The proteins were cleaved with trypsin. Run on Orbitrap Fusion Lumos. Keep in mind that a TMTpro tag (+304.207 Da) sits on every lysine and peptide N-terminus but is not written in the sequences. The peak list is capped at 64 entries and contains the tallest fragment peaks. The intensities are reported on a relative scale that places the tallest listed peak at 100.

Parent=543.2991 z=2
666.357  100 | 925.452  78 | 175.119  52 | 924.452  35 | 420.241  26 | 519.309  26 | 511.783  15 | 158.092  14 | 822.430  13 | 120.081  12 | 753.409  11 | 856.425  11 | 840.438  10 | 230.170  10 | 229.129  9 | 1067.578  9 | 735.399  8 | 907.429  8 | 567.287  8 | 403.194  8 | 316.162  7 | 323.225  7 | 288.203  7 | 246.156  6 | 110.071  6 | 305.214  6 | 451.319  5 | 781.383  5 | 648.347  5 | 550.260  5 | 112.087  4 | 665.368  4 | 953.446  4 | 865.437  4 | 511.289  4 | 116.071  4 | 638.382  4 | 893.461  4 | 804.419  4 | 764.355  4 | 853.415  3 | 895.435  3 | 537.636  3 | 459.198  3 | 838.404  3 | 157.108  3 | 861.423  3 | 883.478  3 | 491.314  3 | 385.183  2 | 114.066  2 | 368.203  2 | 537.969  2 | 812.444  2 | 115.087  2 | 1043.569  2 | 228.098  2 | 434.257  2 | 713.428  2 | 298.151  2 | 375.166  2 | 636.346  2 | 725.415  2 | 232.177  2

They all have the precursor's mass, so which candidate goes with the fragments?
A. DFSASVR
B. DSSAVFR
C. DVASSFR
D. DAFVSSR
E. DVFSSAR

(E)
b and y ions matched to peaks: 3 for A, 3 for B, 5 for C, 3 for D and 8 for E.

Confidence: probable, 90%
Assignments:
112.087: immonium R-NH3
120.081: immonium F
157.108: y1-H2O
158.092: y1-NH3
175.119: y1
229.129: y2-NH3
246.156: y2
305.214: cleaved tag
316.162: y3-NH3
403.194: y4-NH3
420.241: b1
491.314: a2
519.309: b2
550.260: y5-NH3
567.287: y5
638.382: a3
648.347: y6-H2O
666.357: y6
725.415: a4
735.399: b4-H2O
753.409: b4
812.444: a5
822.430: b5-H2O
840.438: b5
893.461: b6-H2O